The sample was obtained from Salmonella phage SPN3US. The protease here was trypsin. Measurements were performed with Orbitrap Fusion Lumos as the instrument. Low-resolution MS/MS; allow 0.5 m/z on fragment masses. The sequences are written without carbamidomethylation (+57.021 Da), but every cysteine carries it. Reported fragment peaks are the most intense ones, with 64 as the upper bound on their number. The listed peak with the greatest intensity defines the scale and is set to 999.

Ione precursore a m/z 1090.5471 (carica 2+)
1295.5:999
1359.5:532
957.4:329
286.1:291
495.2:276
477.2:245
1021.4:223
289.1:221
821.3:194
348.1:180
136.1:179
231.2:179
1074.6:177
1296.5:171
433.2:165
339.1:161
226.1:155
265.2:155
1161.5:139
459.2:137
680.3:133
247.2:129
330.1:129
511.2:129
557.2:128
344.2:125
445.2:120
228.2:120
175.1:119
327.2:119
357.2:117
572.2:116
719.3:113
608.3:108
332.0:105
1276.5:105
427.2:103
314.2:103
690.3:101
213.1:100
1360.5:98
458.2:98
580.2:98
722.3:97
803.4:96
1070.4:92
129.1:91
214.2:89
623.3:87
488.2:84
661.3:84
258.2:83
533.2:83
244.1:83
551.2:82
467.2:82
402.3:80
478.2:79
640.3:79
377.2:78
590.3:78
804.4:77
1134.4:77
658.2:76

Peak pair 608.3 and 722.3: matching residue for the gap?
A gap of 114.0 fits asparagine (N), residue mass 114.0.

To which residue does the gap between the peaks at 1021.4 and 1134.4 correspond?
Difference 113.0, in line with leucine or isoleucine (L/I) (residue mass 113.1).

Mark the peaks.
* 175.1 = y1
* 289.1 = y3
* 402.3 = y4
* 533.2 = y5
* 661.3 = y6
* 1021.4 = y10
* 511.2 = y10 2+
* 1134.4 = y11
* 1359.5 = y13
* 680.3 = y13 2+
* 265.2 = b2
* 495.2 = b4
* 608.3 = b5
* 722.3 = b6
* 821.3 = b7
* 348.1 = b3-H2O
* 477.2 = b4-H2O
* 590.3 = b5-H2O
* 803.4 = b7-H2O
* 467.2 = a4
* 580.2 = a5
* 1360.5 = y13 iso1

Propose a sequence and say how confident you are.
YTTEINVPQIGGVM(+15.99)QMLGGR
Probability: 98%

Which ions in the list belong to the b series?
b2, b4, b5, b6 and b7.

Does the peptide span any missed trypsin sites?
Missed sites: 0.